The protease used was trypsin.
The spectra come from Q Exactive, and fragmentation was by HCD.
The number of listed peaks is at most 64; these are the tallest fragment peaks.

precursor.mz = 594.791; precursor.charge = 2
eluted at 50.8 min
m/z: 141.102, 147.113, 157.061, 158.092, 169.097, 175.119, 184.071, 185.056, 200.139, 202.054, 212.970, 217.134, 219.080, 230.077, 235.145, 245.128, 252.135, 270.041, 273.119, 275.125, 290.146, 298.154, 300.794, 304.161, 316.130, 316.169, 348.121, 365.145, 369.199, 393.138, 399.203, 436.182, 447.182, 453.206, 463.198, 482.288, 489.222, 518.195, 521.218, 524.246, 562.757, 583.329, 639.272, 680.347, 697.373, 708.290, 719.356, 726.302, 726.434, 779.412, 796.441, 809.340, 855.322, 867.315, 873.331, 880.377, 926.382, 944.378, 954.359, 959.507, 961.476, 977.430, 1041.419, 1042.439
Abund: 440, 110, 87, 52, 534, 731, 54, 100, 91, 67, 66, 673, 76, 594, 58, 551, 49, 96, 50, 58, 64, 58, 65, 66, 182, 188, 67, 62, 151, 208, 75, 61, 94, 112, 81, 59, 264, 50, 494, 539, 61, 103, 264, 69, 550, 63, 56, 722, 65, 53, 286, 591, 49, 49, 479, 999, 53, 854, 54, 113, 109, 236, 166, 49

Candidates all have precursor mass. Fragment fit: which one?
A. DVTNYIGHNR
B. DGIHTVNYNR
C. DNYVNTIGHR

Pick C, DNYVNTIGHR. Matched b and y ions per candidate: 1 for A, 2 for B and 9 for C.

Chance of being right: 99%
Labelled peaks:
| m/z | ion |
|---|---|
| 175.119 | y1 |
| 230.077 | b2 |
| 697.373 | y6 |
| 796.441 | y7 |
| 393.138 | b3 |
| 369.199 | y3 |
| 959.507 | y8 |
| 583.329 | y5 |
| 680.347 | y6-NH3 |
| 365.145 | a3 |
| 482.288 | y4 |
| 779.412 | y7-NH3 |
| 158.092 | y1-NH3 |
Apparently also in the isolation window: FPAM[+15.9949]SDAYDR/2 at m/z 594.75, with b2 245.128, y2 290.146, y3 453.206, b4 463.198, y4 524.246, y5 639.272, y6 726.302, y8 944.378